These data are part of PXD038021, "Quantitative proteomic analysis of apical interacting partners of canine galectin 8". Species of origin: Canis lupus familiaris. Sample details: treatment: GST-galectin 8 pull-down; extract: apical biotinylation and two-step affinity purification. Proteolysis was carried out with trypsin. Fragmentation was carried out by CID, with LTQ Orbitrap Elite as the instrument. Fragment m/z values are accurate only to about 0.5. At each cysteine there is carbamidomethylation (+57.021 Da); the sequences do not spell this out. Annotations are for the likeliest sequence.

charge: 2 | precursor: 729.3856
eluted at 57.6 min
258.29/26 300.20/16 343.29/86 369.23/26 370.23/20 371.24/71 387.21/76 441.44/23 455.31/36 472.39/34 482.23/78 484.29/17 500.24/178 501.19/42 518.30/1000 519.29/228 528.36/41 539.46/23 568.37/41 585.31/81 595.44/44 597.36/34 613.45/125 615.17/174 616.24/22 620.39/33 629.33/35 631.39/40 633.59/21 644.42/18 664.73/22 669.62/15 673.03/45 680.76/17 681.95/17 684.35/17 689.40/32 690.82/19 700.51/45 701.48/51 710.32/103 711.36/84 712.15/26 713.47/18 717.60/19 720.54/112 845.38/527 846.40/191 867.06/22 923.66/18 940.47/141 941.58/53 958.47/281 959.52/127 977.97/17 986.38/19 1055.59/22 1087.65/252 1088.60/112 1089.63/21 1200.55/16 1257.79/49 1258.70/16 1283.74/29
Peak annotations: 518.30: y4 | 845.38: y7 | 958.47: y8 | 1087.65: y9 | 1257.79: y11 | 629.33: y11(2+) | 673.03: y12(2+) | 258.29: b3 | 371.24: b4 | 500.24: b5 | 613.45: b6 | 940.47: b9 | 1283.74: b12 | 482.23: b5-H2O | 595.44: b6-H2O | 710.32: b7-H2O | 343.29: a4 | 472.39: a5 | 585.31: a6 | 720.54: precursor-H2O(2+) | 501.19: b5 isotope | 519.29: y4 isotope | 846.40: y7 isotope | 959.52: y8 isotope | 1088.60: y9 isotope | 1258.70: y11 isotope
Call: ISGIELDPDPFVR (99%)
Formula: C66H104N16O21
Intensity explained: 77%
Bond coverage: 8 of 12
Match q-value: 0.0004
Protein match: Sodium-dependent multivitamin transporter (SLC5A6, A0A8C0S0C8)
Organism: Canis lupus
Observed mass: 1456.757 Da